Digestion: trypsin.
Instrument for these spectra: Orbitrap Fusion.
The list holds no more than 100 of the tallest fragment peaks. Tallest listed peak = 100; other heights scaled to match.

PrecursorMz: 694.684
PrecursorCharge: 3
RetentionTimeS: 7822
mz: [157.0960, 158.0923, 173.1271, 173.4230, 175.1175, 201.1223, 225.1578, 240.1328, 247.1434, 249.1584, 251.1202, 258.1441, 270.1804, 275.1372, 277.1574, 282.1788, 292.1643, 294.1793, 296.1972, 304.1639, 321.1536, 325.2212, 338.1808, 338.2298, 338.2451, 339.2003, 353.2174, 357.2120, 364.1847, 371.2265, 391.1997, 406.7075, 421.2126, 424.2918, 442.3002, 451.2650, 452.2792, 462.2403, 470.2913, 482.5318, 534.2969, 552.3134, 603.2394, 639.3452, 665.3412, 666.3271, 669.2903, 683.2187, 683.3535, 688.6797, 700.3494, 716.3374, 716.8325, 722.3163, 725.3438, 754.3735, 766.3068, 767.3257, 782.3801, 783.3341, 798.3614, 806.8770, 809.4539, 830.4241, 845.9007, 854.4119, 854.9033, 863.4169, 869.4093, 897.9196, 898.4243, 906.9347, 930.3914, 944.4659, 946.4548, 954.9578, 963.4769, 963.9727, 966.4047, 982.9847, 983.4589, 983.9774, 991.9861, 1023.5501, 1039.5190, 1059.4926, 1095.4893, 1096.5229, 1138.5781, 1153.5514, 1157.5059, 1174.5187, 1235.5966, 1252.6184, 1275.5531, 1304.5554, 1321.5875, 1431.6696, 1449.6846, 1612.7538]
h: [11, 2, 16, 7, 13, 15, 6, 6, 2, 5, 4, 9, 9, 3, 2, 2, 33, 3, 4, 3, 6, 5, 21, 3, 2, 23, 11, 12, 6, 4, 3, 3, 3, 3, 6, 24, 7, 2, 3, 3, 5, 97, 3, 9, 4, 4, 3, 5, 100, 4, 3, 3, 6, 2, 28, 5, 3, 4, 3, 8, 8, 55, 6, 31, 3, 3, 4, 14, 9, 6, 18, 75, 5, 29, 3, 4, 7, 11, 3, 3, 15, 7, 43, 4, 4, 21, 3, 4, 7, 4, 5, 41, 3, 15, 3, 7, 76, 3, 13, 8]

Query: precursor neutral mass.
2081.030 Da. Working: subtract the proton mass 1.00728 from the m/z, then multiply by 3.

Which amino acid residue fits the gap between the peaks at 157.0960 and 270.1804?
The residue matching the gap of 113.0844 is leucine or isoleucine (L/I), residue mass 113.0841.

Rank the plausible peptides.
- VGISIYKFDDNFMTLYR: firm

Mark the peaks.
y5 (683.3535) | y4 (552.3134) | y10 (1321.5875) | y14^2+ (906.9347) | y12^2+ (806.8770) | y16^2+ (991.9861) | y9 (1174.5187) | internal-YK (292.1643) | y6 (830.4241) | y7 (944.4659) | y11^2+ (725.3438) | y3 (451.2650) | b4-H2O (339.2003) | y2 (338.1808) | y8 (1059.4926) | y14-NH3^2+ (898.4243) | internal-IS-CO (173.1271) | internal-IS (201.1223) | b11 (1252.6184) | y13^2+ (863.4169) | y11 (1449.6846) | y1 (175.1175) | b4 (357.2120) | b2 (157.0960) | y15^2+ iso1 (963.9727) | b3 (270.1804) | internal-GIS (258.1441) | y12-NH3^2+ (798.3614) | y12 (1612.7538) | b10 (1138.5781) | y15^2+ (963.4769) | y10-NH3 (1304.5554) | y11-NH3^2+ (716.8325) | internal-GIS-H2O (240.1328) | internal-SIY (364.1847) | y2-NH3 (321.1536) | b9 (1023.5501) | y15-NH3^2+ (954.9578) | y13-NH3^2+ (854.9033) | y5-H2O (665.3412) | y5-NH3 (666.3271) | internal-GISI (371.2265) | prec-H2O^3+ (688.6797) | b11-NH3 (1235.5966) | y16-H2O^2+ (982.9847) | b12^2+ (700.3494) | y11-H2O (1431.6696) | y13-H2O^2+ (854.4119) | internal-KFD (391.1997) | y6-H2O^2+ (406.7075) | y11-H2O^2+ (716.3374) | y1-NH3 (158.0923)

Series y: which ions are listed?
y1, y2, y3, y4, y5, y6, y7, y8, y9, y10, y11, y12, y13, y14, y15 and y16.

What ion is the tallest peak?
At m/z 683.3535: y5, corresponding to the last 5 residues (MTLYR), charge 1+.